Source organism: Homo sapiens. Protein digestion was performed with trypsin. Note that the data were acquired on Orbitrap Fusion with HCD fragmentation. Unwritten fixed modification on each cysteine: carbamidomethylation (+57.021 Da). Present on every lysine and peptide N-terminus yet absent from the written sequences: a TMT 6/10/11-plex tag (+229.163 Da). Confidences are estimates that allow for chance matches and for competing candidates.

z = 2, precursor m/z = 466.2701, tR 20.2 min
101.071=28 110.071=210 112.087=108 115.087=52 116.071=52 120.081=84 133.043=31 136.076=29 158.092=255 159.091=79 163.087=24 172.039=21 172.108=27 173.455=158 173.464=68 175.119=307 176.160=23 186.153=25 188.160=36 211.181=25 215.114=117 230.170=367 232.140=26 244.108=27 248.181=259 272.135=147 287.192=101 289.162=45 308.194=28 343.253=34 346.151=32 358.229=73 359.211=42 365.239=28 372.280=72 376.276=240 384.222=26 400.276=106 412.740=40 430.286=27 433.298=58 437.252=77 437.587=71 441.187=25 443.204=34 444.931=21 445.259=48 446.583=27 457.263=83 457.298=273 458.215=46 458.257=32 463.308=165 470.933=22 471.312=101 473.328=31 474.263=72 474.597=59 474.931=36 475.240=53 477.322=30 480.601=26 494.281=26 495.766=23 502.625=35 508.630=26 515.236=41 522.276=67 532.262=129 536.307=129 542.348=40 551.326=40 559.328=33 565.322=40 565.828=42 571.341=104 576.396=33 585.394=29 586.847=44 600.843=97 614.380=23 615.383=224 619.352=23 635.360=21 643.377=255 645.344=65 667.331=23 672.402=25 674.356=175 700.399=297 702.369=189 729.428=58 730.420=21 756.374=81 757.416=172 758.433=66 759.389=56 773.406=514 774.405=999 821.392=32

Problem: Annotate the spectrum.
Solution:
mz,ion
175.119,y1
232.140,y2
289.162,y3
475.240,y4
532.262,y5
645.344,y6
287.192,b1
400.276,b2
457.298,b3
643.377,b4
700.399,b5
757.416,b6
158.092,y1-NH3
215.114,y2-NH3
272.135,y3-NH3
458.215,y4-NH3
515.236,y5-NH3
372.280,a2
615.383,a4
672.402,a5
729.428,a6
457.263,parent-H2O^2+
112.087,immonium R-NH3
159.091,immonium W
230.170,tag ion

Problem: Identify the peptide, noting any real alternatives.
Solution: GLGWGGR
Confidence in the match: 99%

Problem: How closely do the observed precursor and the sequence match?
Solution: The error is +1.9 ppm relative to the theoretical m/z of 466.2692.

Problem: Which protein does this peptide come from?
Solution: Alpha-1,3/1,6-mannosyltransferase ALG2 (ALG2, Q9H553), residues 78 to 84 (shared; other genes: 1).